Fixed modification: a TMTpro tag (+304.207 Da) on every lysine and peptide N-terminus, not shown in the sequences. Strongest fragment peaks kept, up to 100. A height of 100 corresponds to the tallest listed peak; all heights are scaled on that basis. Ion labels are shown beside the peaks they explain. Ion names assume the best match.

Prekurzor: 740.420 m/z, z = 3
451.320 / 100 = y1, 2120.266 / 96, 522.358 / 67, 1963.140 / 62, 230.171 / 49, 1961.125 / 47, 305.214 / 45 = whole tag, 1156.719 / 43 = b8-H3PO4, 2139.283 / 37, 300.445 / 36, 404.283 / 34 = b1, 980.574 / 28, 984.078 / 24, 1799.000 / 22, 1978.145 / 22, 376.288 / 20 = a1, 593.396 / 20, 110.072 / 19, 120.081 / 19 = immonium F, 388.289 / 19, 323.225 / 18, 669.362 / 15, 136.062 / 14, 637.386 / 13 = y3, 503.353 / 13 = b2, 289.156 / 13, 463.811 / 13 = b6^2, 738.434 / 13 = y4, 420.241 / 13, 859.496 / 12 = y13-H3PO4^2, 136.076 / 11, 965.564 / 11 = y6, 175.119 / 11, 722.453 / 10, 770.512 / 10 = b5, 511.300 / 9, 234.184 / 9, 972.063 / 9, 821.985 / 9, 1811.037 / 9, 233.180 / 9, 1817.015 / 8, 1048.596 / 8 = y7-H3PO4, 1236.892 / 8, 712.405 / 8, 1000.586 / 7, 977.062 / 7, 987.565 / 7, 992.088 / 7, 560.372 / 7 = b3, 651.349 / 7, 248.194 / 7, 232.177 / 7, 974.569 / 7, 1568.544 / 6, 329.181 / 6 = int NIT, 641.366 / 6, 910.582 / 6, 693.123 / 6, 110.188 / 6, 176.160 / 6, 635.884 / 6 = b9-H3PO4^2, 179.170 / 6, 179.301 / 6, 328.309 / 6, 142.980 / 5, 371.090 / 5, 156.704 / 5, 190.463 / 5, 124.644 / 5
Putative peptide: VVGPIRFT(ph)NITGEK
Confidence: secure
Monoisotopic mass: 2218.2372 Da
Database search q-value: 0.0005
Protein: Titin (TTN, Q8WZ42)
Location: 28982-28995
Organism: Homo sapiens
Residues the ladder does not order: P4-I5, F7-T8, N9-I10, G12-E13

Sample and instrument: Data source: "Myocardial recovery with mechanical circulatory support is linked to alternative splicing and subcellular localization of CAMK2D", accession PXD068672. Taxon: Homo sapiens. The sample: material: left ventricular myocardium. Digestion was done with trypsin. MS used: Q Exactive HF-X. Multiply charged fragments may be listed at their singly charged m/z, since the data were charge-deconvoluted.